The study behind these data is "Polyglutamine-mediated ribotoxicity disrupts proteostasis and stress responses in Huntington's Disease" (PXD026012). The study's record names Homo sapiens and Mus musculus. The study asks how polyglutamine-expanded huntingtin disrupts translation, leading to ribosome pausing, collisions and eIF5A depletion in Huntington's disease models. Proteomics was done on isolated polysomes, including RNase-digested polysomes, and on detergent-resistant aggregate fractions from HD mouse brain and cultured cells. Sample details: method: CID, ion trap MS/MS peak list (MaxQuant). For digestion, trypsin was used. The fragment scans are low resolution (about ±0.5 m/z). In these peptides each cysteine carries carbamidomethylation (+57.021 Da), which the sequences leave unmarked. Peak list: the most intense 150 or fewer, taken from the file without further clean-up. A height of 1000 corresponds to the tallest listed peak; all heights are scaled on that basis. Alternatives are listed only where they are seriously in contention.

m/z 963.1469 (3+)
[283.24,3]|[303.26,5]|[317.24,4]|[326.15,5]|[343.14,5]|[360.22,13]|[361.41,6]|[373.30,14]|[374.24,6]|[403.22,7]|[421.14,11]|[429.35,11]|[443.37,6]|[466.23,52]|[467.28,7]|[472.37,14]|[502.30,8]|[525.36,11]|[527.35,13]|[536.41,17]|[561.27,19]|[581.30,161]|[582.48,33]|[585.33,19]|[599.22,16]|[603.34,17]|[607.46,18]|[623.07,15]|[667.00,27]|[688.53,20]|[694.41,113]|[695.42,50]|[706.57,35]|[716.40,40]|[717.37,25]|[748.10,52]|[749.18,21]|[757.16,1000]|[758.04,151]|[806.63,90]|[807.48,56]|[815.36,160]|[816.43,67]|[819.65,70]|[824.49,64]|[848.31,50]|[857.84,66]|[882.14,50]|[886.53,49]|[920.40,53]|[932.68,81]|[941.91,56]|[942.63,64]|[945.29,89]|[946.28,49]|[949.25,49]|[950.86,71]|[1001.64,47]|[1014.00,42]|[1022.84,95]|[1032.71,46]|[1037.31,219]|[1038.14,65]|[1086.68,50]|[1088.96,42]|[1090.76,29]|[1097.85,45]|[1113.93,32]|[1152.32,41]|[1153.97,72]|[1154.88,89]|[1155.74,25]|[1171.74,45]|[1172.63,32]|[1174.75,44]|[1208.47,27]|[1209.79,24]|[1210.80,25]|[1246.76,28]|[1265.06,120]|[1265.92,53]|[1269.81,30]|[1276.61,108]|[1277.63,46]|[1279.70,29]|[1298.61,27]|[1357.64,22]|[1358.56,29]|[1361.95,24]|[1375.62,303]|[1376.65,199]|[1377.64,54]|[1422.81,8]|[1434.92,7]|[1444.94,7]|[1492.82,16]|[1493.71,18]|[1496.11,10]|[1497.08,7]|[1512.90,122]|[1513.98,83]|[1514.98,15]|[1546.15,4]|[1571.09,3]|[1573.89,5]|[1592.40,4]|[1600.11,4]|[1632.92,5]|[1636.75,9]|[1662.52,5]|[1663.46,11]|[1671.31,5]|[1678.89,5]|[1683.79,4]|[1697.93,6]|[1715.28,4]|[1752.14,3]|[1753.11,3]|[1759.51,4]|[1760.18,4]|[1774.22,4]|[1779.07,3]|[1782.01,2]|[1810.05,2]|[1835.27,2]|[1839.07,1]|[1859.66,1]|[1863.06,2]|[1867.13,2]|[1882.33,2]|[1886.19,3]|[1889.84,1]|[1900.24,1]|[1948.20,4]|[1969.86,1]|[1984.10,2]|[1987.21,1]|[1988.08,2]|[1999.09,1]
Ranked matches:
- [Carbamyl]-SNDPQMVAENFVPPLLDAVLIDYQR [high, 85%]
Modifications: carbamylation on the N-terminus | Molecular formula: C128H199N33O41S | Precursor error: -1.2 ppm | Bonds covered: 10 of 24 | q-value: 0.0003 | Neutral mass: 2886.419 Da
Annotated peaks: 757.16 = y13 2+; 1375.62 = b12; 1037.31 = y18 2+; 1376.65 = b12 iso1; 581.30 = y4; 815.36 = b7; 1512.90 = y13; 1265.06 = y22 2+; 694.41 = y5; 1276.61 = b11; 806.63 = y14 2+; 1513.98 = y13 iso1; 816.43 = b7 iso1; 466.23 = y3; 748.10 = y13-H2O 2+; 1086.68 = y19 2+; 695.42 = y5 iso1; 886.53 = b8; 1001.64 = y17 2+; 1277.63 = b11 iso1; 1152.32 = y20 2+; 716.40 = b6; 582.48 = y4 iso1; 1357.64 = b12-H2O; 688.53 = b12 2+; 467.28 = y3 iso1